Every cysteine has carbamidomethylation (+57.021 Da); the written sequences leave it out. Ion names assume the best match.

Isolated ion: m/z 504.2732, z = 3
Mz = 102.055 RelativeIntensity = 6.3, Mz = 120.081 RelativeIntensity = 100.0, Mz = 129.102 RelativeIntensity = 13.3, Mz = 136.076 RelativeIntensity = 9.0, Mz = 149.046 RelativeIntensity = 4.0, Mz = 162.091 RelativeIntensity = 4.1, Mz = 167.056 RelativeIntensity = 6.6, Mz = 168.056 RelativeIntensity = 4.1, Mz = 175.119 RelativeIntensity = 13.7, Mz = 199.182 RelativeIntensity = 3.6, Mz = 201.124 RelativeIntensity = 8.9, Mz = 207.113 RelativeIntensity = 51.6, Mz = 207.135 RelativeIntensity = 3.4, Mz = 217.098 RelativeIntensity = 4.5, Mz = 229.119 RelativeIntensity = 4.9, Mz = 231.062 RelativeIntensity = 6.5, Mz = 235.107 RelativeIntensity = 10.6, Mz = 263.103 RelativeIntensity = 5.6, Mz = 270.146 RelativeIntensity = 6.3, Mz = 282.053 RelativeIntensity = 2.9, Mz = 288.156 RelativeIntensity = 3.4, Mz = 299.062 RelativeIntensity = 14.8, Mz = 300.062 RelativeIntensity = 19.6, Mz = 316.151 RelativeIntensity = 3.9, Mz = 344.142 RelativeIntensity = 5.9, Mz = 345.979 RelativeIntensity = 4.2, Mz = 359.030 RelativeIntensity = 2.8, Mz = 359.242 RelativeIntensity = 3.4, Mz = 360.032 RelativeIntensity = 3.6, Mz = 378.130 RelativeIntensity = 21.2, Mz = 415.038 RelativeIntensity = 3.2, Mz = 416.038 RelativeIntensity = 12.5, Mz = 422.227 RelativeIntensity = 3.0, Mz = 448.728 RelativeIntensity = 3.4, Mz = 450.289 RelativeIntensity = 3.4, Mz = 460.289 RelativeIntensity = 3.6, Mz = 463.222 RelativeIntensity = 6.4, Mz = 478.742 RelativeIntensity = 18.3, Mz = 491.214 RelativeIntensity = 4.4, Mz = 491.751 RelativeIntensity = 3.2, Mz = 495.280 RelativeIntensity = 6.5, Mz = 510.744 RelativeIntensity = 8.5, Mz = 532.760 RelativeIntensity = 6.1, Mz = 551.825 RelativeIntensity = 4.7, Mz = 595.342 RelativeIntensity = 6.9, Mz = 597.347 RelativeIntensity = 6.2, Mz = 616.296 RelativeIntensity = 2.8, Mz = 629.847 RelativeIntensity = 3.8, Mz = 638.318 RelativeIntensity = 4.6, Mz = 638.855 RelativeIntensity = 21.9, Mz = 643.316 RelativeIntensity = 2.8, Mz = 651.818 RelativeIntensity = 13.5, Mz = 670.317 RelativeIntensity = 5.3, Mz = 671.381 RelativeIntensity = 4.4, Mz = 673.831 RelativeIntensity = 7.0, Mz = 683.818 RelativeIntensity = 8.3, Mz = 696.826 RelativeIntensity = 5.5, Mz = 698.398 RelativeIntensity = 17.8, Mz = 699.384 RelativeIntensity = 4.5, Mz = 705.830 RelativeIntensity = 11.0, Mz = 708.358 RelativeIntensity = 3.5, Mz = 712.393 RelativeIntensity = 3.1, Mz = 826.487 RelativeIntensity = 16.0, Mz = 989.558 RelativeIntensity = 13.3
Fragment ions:
175.12: y1 +R
450.29: y3 +FK
597.35: y4 +F
698.40: y5 +T
826.49: y6 +K
989.56: y7 +Y
495.28: y7^2+
551.83: y8^2+ +L
595.34: y9^2+ +S
638.86: y10^2+ +S
712.39: y11^2+ +F
235.11: b2 +SF
629.85: y10-H2O^2+
217.10: b2-H2O
448.73: b8-H2O^2+
207.11: a2
201.12: internal-SL
270.15: internal-SSL-H2O
288.16: internal-SSL
120.08: immonium F
136.08: immonium Y
Hits:
  SFSSLYKTFFKR (prob. 99%)
PTMs: none
Chemical formula: C73H107N17O18
Theoretical neutral mass: 1509.7980 Da
Error: -0.2 ppm
Intensity explained: 52%
Order not shown by the fragments: F10-K11

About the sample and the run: In terms of species, the sample is from Saccharomyces cerevisiae. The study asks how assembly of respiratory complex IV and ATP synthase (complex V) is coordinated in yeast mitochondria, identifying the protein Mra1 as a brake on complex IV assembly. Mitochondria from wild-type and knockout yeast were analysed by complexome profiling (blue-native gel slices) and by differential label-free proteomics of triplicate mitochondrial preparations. Enzyme used for proteolysis: trypsin. The measurements were made on Orbitrap Exploris 480.